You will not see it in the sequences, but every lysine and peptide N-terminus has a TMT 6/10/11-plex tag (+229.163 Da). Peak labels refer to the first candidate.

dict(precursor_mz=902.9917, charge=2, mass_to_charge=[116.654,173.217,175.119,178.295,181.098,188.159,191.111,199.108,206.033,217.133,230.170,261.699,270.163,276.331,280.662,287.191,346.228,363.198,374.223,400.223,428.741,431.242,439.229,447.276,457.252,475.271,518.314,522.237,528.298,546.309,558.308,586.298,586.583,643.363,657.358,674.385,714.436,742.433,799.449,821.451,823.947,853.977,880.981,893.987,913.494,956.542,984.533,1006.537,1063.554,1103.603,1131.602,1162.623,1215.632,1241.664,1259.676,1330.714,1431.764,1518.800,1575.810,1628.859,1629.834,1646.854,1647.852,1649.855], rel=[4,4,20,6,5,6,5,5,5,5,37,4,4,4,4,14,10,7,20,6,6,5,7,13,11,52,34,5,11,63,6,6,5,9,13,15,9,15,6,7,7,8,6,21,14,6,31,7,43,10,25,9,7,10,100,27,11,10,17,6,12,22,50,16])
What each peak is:
y1+ +R: 175.119
y3+ +ST: 363.198
y6+ +PTI: 674.385
y7+ +F: 821.451
y10+ +GGA: 1006.537
y11+ +G: 1063.554
y12+ +V: 1162.623
y13+ +P: 1259.676
y14+ +A: 1330.714
y15+ +T: 1431.764
y16+ +S: 1518.800
b1+ +G: 287.191
b2+ +S: 374.223
b3+ +T: 475.271
b4+ +A: 546.309
b5+ +P: 643.363
b6+ +V: 742.433
b7+ +G: 799.449
b9+ +GG: 913.494
b10+ +A: 984.533
b11+ +F: 1131.602
y6-NH3+: 657.358
y13-H2O+: 1241.664
b4-H2O+: 528.298
a2+: 346.228
a3+: 447.276
a4+: 518.314
a6+: 714.436
a10+: 956.542
a11+: 1103.603
parent-H2O++: 893.987
int PT-H2O: 181.098
int PT: 199.108
int PVGGGA: 439.229
tag ion: 230.170
Candidate: GSTAPVGGGAFPTISTR (prob. 99%)
Modified residues: only the fixed ones
Formula: C76[13C]4H130N21[15N]O25
Bond coverage: 12 of 16
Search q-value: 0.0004
Stretches of unproven order: P12-I14, S15-T16

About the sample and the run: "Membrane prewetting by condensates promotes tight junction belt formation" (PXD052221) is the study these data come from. The origin of the sample is Canis lupus familiaris. Sample conditions: strain: MDCK-II. Protease: trypsin. Instrument for these spectra: Orbitrap Fusion Lumos.